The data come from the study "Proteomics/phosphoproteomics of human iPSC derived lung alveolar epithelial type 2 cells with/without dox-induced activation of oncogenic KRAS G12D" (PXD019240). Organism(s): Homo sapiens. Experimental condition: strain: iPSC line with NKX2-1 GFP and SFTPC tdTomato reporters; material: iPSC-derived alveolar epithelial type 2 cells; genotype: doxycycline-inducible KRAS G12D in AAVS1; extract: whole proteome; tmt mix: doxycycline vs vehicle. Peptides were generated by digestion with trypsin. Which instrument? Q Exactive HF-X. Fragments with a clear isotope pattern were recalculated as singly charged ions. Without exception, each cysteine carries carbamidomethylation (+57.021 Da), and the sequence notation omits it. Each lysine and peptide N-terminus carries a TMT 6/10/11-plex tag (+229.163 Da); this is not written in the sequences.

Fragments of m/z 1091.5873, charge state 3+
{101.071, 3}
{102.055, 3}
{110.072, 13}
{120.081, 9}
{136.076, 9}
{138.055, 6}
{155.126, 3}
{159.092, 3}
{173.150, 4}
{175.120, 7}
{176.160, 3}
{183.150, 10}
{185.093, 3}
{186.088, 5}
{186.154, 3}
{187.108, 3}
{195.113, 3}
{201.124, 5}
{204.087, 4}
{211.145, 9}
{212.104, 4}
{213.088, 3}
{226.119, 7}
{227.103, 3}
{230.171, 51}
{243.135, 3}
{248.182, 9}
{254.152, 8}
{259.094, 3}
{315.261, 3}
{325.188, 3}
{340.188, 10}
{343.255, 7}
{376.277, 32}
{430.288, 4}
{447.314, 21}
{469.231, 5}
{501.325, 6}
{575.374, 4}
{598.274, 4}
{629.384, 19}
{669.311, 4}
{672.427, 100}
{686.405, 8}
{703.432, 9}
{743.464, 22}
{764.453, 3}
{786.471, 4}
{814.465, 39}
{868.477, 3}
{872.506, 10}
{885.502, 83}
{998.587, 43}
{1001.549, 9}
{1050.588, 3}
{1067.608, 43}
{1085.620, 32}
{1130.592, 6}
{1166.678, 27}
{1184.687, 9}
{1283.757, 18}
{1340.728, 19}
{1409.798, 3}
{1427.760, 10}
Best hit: LSAQGQAISVVGSLSSMSPLEEEAPQAK (99%)
Calculated monoisotopic mass: 3271.7376 Da
Precursor mass error: +0.8 ppm
Matched intensity: 87%
Bond coverage: 21 of 27
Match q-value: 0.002
Order not fixed by the main ion series: G12-M17, P19-L20
Interpreted peaks: 672.427 -> y4 | 885.502 -> b7 | 230.171 -> cleaved tag | 998.587 -> b8 | 1067.608 -> b9-H2O | 814.465 -> b6 | 1085.620 -> b9 | 376.277 -> y1 | 1166.678 -> b10-H2O | 743.464 -> y5 | 447.314 -> y2 | 629.384 -> b4 | 1340.728 -> y10 | 1283.757 -> b11 | 1427.760 -> y11 | 872.506 -> y6 | 183.150 -> PL-CO internal | 340.188 -> PLE internal | 1001.549 -> y7 | 1184.687 -> b10 | 211.145 -> PL internal | 686.405 -> b5 | 226.119 -> PQ internal | 343.255 -> b1 | 501.325 -> b3 | 1130.592 -> y8 | 186.088 -> QG internal | 469.231 -> PLEE internal | 201.124 -> IS internal | 430.288 -> b2 | 575.374 -> y3 | 786.471 -> a6 | 669.311 -> PLEEEA internal | 598.274 -> PLEEE internal | 259.094 -> EE internal | 187.108 -> SV internal | 315.261 -> a1 | 102.055 -> immonium E | 101.071 -> immonium Q | 1409.798 -> b13-H2O | 185.093 -> SP internal | 868.477 -> b7-NH3 | 243.135 -> LE internal